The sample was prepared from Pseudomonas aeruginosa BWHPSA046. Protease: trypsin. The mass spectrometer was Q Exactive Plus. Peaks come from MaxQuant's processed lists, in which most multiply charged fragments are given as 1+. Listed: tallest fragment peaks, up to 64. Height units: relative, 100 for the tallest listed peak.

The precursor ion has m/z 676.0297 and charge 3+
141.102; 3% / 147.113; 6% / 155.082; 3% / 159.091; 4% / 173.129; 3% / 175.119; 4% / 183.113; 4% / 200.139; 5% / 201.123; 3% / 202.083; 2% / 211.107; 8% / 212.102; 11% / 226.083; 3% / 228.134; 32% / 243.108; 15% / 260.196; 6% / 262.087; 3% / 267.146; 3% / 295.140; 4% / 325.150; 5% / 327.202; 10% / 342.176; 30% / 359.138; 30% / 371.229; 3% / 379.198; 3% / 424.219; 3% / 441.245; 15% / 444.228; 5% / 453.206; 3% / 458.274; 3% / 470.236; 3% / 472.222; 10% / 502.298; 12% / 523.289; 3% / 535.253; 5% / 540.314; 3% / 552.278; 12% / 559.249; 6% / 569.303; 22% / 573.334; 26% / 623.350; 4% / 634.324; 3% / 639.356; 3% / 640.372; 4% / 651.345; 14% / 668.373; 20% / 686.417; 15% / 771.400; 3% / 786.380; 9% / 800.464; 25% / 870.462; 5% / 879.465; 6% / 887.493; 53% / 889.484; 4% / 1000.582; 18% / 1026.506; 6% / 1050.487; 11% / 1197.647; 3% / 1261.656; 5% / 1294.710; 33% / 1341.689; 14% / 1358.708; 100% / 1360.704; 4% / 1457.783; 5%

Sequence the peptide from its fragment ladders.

With a charge of 3+, the precursor at m/z 676.0297 amounts to 2025.067 Da as a neutral molecule.

From the C-terminus, the y series, with water plus one proton (19.018) as its origin:
y1 147.113: +128.095 = K
y2 260.196: +113.083 = L/I
y4 502.298: +242.102 = a gap that may be N + Q (this step gives no order)
y5 573.334: +71.036 = A
y6 686.417: +113.083 = L/I
y7 800.464: +114.047 = N
y8 887.493: +87.029 = S
y9 1000.582: +113.089 = L/I
y 1261.656: +261.074 = a gap that may be C(+57.02) + T, or M(+15.99) + N (this step gives no order)
y 1358.708: +97.052 = P
y 1457.783: +99.075 = V
Step from the final y ion to the whole peptide (MH+): 568.29 = a gap, left open

b-ion series, N-terminus onward, starting at 1.007 (a proton):
b2 228.134: +227.127 = a gap that may be A + R, or L/I + N, or Q + V (this step gives no order)
b3 327.202: +99.068 = V
b4 441.245: +114.043 = N
b5 569.303: +128.058 = Q
b6 668.373: +99.070 = V
b 879.465: +211.092 = a gap that may be N + P (this step gives no order)
b 1026.506: +147.041 = M(+15.99)

Between the cleavages of b 879.465 and y 1261.656, by the precursor mass: 114.04 = possibly N, or G + G

From these steps alone: [227.127]VNQVP[114.04]M(+15.99)LSNLA[242.102]LK. Read L as L or I.

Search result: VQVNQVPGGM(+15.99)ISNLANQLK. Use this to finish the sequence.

227.127 = VQ (calculated 227.127)
114.04 = GG (calculated 114.043)
242.102 = NQ (calculated 242.102)
The whole peptide comes to 2025.068 Da, against 2025.067 measured.

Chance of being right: 0.99
Peak identities: y13 = 1358.708 | y8 = 887.493 | y13-CH4SO = 1294.710 | b2 = 228.134 | internal-QVN = 342.176 | internal-PGGM(+15.99) = 359.138 | y5 = 573.334 | y7 = 800.464 | b5 = 569.303 | b6 = 668.373 | y9 = 1000.582 | internal-NQ = 243.108 | b4 = 441.245 | y6 = 686.417 | b6-NH3 = 651.345 | y13-NH3 = 1341.689 | y4 = 502.298 | b5-NH3 = 552.278 | internal-PGG = 212.102 | internal-PGGM(+15.99)I = 472.222 | b3 = 327.202 | b2-NH3 = 211.107 | b10 = 1026.506 | y2 = 260.196 | b9 = 879.465 | internal-PGGM(+15.99)IS = 559.249 | y1 = 147.113 | y12 = 1261.656 | a2 = 200.139 | y8-NH3 = 870.462 | y14 = 1457.783 | a6 = 640.372 | internal-IS-H2O = 183.113 | internal-PG = 155.082 | y12-CH4SO = 1197.647 | internal-QVNQ = 470.236 | b4-NH3 = 424.219 | internal-GGM(+15.99) = 262.087 | y3-NH3 = 371.229 | internal-IS-CO = 173.129 | internal-IS = 201.123 | internal-SN = 202.083